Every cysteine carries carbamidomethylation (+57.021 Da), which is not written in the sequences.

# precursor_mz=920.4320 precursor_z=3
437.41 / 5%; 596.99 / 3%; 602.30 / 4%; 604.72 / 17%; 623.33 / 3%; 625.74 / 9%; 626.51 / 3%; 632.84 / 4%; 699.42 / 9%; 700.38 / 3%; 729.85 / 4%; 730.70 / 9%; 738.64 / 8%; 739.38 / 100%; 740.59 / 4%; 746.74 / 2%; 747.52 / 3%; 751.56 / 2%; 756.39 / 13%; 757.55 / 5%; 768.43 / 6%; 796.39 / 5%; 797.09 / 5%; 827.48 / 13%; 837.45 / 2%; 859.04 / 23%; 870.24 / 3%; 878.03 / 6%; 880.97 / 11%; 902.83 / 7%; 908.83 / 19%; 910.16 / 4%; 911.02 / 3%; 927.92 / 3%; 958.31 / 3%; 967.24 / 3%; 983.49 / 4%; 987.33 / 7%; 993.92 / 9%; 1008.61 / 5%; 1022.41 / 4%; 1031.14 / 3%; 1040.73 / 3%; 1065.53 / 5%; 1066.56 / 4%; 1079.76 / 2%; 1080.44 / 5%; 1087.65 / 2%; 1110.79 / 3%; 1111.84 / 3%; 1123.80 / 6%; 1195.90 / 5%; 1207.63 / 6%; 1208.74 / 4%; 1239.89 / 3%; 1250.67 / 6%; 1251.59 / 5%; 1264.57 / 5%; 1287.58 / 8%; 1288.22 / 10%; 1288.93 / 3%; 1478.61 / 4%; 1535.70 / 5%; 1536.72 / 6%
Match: QGPSGSSGERGPP[Oxidation]GPMGPP[Oxidation]GLAGPPGESGR (prob. 35%)
Fragment matches:
602.30 → y(6)
699.42 → y(7)
756.39 → y(8)
827.48 → y(9)
1110.79 → y(12)
1207.63 → y(13)
604.72 → y(13)^2+
908.83 → y(20)^2+
987.33 → y(21)^2+
1123.80 → y(24)^2+
1195.90 → y(26)^2+
1287.58 → y(28)^2+
859.04 → y(28)^3+
1031.14 → b(23)^2+
983.49 → b(11)-17
1250.67 → b(14)-17
739.38 → b(16)-18^2+ or y(8)-17
993.92 → b(22)-18^2+ or b(22)-17^2+
700.38 → y(7) iso1
757.55 → y(8) iso1
1208.74 → y(13) iso1
1251.59 → b(14)-17 iso1

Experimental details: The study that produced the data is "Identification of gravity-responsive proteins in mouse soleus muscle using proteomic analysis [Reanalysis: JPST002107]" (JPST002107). Sample source (organism): Mus musculus. The sample: strain: C57BL/6J; material: soleus muscle; treatment: hypergravity. Proteolysis was carried out with trypsin. Analysis was carried out on LTQ Orbitrap Elite. Fragments were measured at unit resolution, so match them within 0.5 m/z.